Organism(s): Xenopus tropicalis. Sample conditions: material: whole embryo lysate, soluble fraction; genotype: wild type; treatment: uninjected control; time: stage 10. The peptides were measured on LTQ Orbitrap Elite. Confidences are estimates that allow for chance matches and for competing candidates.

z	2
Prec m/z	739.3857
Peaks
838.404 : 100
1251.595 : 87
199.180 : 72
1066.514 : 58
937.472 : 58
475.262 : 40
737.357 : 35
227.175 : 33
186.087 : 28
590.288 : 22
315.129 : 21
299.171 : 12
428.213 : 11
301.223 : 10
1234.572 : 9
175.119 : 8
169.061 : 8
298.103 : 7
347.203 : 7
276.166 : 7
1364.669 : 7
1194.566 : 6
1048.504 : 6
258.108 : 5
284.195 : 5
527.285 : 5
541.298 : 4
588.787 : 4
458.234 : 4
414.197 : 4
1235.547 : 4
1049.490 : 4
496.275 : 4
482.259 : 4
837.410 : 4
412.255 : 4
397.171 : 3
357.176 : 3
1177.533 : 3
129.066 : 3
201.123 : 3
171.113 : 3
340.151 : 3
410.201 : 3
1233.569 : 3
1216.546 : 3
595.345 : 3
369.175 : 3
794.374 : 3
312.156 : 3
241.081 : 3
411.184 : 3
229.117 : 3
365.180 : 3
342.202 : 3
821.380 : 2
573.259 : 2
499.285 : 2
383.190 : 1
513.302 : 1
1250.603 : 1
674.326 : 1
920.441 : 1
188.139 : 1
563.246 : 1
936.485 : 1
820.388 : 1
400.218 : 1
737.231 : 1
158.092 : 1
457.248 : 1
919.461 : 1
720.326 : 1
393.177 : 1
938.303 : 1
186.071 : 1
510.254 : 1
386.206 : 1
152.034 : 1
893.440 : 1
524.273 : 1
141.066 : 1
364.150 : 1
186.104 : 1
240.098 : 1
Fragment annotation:
ion	m/z
y1 +R	175.119
y2 +T	276.166
y3 +A	347.203
y4 +Q	475.262
y5 +N[+0.9840]	590.288
y6 +F	737.357
y7 +T	838.404
y8 +V	937.472
y9 +E	1066.514
y10 +Q	1194.566
y11 +G	1251.595
y12 +L	1364.669
b2 +IL	227.175
b3 +G	284.195
b4 +Q	412.255
b5 +E	541.298
y1-NH3	158.092
y4-H2O	457.248
y4-NH3	458.234
y5-NH3	573.259
y6-NH3	720.326
y7-H2O	820.388
y7-NH3	821.380
y8-H2O	919.461
y8-NH3	920.441
y9-H2O	1048.504
y9-NH3	1049.490
y10-H2O^2+	588.787
y11-NH3	1234.572
y12-NH3^2+	674.326
b5-NH3	524.273
a2	199.180
a5	513.302
int LG	171.113
int GQ	186.087
int VT	201.123
int EV	229.117
int QE-H2O	240.098
int QE	258.108
int LGQ	299.171
int GQE	315.129
int QEV	357.176
int TFN[+0.9840]	364.150
int GQEV	414.197
int LGQE	428.213
First choice: ILGQEVTFN[+0.9840]QATR (98%)
Elemental formula: C64H104N18O22
Calculated monoisotopic mass: 1476.7573 Da
Intensity explained: 86%
Neutral mass: 1476.757 Da